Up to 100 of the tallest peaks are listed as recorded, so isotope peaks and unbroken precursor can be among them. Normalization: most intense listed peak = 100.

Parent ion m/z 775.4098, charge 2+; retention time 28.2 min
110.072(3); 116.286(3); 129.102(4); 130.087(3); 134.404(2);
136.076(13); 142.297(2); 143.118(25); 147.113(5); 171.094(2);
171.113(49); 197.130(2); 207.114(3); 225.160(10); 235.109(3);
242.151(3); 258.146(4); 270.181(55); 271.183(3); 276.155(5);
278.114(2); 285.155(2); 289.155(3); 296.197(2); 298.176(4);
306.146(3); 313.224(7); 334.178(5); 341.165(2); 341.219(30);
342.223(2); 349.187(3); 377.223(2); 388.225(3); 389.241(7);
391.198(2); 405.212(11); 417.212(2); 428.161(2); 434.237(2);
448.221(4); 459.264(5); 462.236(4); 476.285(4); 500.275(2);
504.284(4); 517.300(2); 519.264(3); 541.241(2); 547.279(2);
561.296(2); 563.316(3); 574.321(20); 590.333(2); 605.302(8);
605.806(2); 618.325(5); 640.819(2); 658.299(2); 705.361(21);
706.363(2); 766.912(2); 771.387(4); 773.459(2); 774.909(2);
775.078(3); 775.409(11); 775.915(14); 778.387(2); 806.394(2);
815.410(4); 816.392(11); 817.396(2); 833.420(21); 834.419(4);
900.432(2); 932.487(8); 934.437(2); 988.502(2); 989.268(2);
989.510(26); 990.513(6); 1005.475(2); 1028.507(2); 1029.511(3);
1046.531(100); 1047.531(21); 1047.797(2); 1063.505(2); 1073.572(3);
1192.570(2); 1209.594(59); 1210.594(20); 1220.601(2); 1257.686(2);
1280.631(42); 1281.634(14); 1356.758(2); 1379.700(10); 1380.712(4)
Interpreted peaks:
- 147.113: y1 +K
- 276.155: y2 +E
- 389.241: y3 +L
- 517.300: y4 +Q
- 574.321: y5 +G
- 705.361: y6 +M
- 833.420: y7 +Q
- 417.212: y7^2
- 932.487: y8 +V
- 989.510: y9 +G
- 1046.531: y10 +G
- 1209.594: y11 +Y
- 605.302: y11^2
- 1280.631: y12 +A
- 640.819: y12^2
- 1379.700: y13 +V
- 171.113: b2 +AV
- 270.181: b3 +V
- 341.219: b4 +A
- 504.284: b5 +Y
- 618.325: b7 +GG
- 129.102: y1-H2O
- 130.087: y1-NH3
- 258.146: y2-H2O
- 500.275: y4-NH3
- 815.410: y7-H2O
- 816.392: y7-NH3
- 1029.511: y10-NH3
- 1192.570: y11-NH3
- 143.118: a2
- 313.224: a4
- 476.285: a5
- 590.333: a7
- 775.409: parent^2
- 207.114: internal AY-CO
- 235.109: internal AY
- 242.151: internal QL
- 278.114: internal YGG
- 285.155: internal GVQ
- 334.178: internal VAY
- 391.198: internal VAYG
- 136.076: immonium Y
- 271.183: b3 M+1
- 342.223: b4 M+1
- 605.806: y11^2 M+1
- 706.363: y6 M+1
- 775.915: parent^2 M+1
- 817.396: y7-NH3 M+1
- 834.419: y7 M+1
- 990.513: y9 M+1
- 1047.531: y10 M+1
- 1210.594: y11 M+1
- 1281.634: y12 M+1
- 1380.712: y13 M+1
Suggested sequence: AVVAYGGVQMGQLEK [confident]
Calculated mass: 1548.7970 Da | Mass error: +5.2 ppm | Share of listed intensity explained: 85% | Protein's organism: Cellulophaga lytica | Observed mass: 1548.805 Da | Order taken from the database: A1-V2
Looks chimeric with: HGVAIADNPLGPYVK [z=2] - y5 563.316, y7 773.459, b8 778.387, y12 1257.686, y13 1356.758

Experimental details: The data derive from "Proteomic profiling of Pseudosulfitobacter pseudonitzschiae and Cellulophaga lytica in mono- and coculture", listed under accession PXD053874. Organisms in this study: Cellulophaga lytica and Pseudosulfitobacter pseudonitzschiae. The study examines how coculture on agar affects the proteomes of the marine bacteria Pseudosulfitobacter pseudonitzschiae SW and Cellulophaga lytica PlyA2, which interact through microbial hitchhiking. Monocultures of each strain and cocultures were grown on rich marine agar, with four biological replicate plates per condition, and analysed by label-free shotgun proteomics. Conditions of this sample: material: cells from agar colonies; medium: RMAR agar (1.2% agar). Proteolysis: trypsin. MS instrument: Orbitrap Exploris 480 | fragmentation: HCD.